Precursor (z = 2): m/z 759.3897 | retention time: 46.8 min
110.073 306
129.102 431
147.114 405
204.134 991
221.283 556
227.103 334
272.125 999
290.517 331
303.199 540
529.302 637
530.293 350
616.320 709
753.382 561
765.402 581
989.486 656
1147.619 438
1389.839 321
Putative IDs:
1) DGVVSAHVHSPEVGK (near certain)
Elemental formula: C65H104N20O22
Backbone bonds with an ion: 7 of 14
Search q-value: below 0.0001
From protein: Beta sliding clamp (dnaN, O06672)
Residues: 296-310
Taxon: Streptococcus pneumoniae
Measured neutral mass: 1516.765 Da
Stretches of unproven order: D1-V3, V4-V8, P11-E12
What each peak is: 110.073 imm(H); 129.102 y1-H2O+; 147.114 y1+; 204.134 y2+; 227.103 internal PE; 272.125 b3+; 303.199 y3+; 529.302 y5+; 616.320 y6+; 753.382 y7+; 765.402 b8+; 989.486 b10+

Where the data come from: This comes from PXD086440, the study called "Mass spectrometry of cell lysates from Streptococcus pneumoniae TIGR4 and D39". Species in the dataset: Streptococcus pneumoniae TIGR4 and Streptococcus pneumoniae D39. The digesting enzyme was trypsin. Acquisition was done on Q Exactive HF.